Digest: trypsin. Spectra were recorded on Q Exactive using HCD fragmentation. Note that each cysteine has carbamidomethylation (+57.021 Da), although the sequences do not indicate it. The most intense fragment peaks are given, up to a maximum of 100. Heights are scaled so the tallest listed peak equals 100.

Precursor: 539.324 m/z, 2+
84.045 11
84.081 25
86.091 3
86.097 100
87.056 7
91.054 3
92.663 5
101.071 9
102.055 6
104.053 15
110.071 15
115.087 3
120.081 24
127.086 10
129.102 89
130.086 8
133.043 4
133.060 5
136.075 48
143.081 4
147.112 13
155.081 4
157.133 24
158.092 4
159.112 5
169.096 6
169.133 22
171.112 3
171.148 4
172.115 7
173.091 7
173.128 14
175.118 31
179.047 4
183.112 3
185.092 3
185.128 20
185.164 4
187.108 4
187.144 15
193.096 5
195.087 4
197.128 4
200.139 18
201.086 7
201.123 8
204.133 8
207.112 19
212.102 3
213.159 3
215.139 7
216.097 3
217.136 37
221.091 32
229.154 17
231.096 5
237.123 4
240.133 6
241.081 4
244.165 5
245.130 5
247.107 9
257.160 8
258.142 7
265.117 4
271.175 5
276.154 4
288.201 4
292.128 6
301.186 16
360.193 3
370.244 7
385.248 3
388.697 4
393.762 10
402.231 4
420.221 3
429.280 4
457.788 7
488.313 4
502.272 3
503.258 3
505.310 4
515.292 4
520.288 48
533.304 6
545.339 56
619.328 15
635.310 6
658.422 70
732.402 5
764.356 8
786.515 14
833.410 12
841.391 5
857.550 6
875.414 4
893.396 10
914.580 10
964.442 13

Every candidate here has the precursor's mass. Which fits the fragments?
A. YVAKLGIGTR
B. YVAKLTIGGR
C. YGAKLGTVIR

YGAKLGTVIR, listed as C.

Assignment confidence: confident
Marked peaks: L/I immonium = 86.10; y6 = 658.42; y5 = 545.34; Y immonium = 136.08; b2 = 221.09; y1 = 175.12; K-17 immonium = 84.08; y7 = 786.52; y9 = 914.58; y7^2+ = 393.76; internal-GAK = 257.16; y9^2+ = 457.79; y3-17 = 370.24; internal-GTV = 258.14; b5 = 533.30; b3 = 292.13; internal-GTV-18 = 240.13; y8 = 857.55; y2-17 = 271.18; a2 = 193.10; y1-17 = 158.09; y8^2+ = 429.28; y2 = 288.20; y4 = 488.31; b5-18 = 515.29; a5 = 505.31; y7-17^2+ = 385.25; b4 = 420.22